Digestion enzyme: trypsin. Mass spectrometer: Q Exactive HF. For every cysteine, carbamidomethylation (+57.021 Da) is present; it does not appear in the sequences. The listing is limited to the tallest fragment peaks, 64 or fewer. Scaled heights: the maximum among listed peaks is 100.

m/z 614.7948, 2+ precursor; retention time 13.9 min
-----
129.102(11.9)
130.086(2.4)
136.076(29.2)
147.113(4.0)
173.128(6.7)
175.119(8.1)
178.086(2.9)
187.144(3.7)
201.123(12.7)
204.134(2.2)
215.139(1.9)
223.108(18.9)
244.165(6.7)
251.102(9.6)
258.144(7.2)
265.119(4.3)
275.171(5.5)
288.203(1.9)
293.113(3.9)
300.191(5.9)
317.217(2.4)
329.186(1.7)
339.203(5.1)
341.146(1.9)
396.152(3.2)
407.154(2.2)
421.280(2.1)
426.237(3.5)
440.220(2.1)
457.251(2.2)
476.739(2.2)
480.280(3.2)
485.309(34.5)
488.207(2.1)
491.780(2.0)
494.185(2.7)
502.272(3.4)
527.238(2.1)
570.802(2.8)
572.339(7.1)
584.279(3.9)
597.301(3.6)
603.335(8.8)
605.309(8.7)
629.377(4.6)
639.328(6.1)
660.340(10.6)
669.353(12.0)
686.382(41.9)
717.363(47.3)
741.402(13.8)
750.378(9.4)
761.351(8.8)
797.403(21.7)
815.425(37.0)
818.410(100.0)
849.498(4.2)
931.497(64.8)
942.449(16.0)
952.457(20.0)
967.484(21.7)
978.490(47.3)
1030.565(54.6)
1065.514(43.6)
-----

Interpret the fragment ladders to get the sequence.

The precursor is at m/z 614.7948, its charge is 2+, and its neutral mass is 1227.575 Da.

y ions in order from the C-terminus, measured from water plus a proton (19.018):
y1 147.113: +128.095 = K
y2 275.171: +128.058 = Q
y4 485.309: +210.138 = possibly L/I + P
y5 572.339: +87.030 = S
y6 686.382: +114.043 = N
y7 815.425: +129.043 = E
y8 978.490: +163.065 = Y
y9 1065.514: +87.024 = S
How far from the last y ion to MH+? 163.07 = Y

Partial sequence: YSYENS[gap 210.138]QK.

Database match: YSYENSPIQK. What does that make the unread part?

210.138: PI, 210.137 by calculation
The whole peptide comes to 1227.577 Da, against 1227.575 measured.

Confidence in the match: secure
Peaks accounted for:
y1: 147.113
y2: 275.171
y4: 485.309
y5: 572.339
y6: 686.382
y7: 815.425
y8: 978.490
y9: 1065.514
b2: 251.102
y1-H2O: 129.102
y1-NH3: 130.086
y2-NH3: 258.144
y6-NH3: 669.353
b3-H2O: 396.152
a2: 223.108
int(PIQ): 339.203
int(YEN): 407.154
int(SPIQ): 426.237
int(SYEN): 494.185
immonium Y: 136.076